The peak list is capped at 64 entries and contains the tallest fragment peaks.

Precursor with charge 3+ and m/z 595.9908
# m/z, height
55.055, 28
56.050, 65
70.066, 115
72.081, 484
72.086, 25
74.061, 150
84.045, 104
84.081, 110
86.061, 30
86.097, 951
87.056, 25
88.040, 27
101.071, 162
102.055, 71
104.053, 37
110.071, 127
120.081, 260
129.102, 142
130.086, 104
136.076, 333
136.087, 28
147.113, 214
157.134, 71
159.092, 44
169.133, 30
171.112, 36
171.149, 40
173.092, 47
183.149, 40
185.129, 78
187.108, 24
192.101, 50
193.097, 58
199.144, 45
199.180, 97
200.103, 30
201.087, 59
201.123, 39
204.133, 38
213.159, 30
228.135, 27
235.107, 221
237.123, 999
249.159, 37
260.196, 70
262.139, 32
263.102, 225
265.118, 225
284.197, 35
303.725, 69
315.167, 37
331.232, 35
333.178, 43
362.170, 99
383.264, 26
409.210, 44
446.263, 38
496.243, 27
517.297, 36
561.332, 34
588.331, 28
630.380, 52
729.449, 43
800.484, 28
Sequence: TYLLDGWHLVQEAIK
Estimated probability: 90%
Calculated mass: 1784.9461 Da
Precursor mass error: +2.5 ppm
Intensity explained: 68%
Protein: rRNA methylase (FTRO_0060190, A0A3F3HGV6)
Organism: Fructobacillus tropaeoli
Observed mass: 1784.951 Da
Matched peaks: 147.113 (y1+), 74.061 (y1++), 260.196 (y2+), 331.232 (y3+), 588.331 (y5+), 800.484 (y7+), 265.118 (b2+), 129.102 (y1-H2O+), 130.086 (y1-NH3+), 237.123 (a2+), 157.134 (int AI-CO), 173.092 (int EA-CO), 185.129 (int AI), 201.087 (int EA), 213.159 (int LV), 228.135 (int VQ), 72.081 (immonium V), 84.045 (immonium E-H2O), 84.081 (immonium K-NH3), 86.097 (immonium L/I), 88.040 (immonium D), 101.071 (immonium Q), 102.055 (immonium E), 110.071 (immonium H), 136.076 (immonium Y), 159.092 (immonium W)

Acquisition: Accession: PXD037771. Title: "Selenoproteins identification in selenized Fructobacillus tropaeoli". Species: Fructobacillus tropaeoli. Recorded for this sample: strain: CRL 2034; material: cell-free extract; medium: MRSf; time: 24 h growth; extract: size-exclusion chromatography selenium peak fraction, trypsin digest. Proteins were subjected to digestion with trypsin. The peptide ions were fragmented by HCD; the mass spectrometer was Q Exactive HF.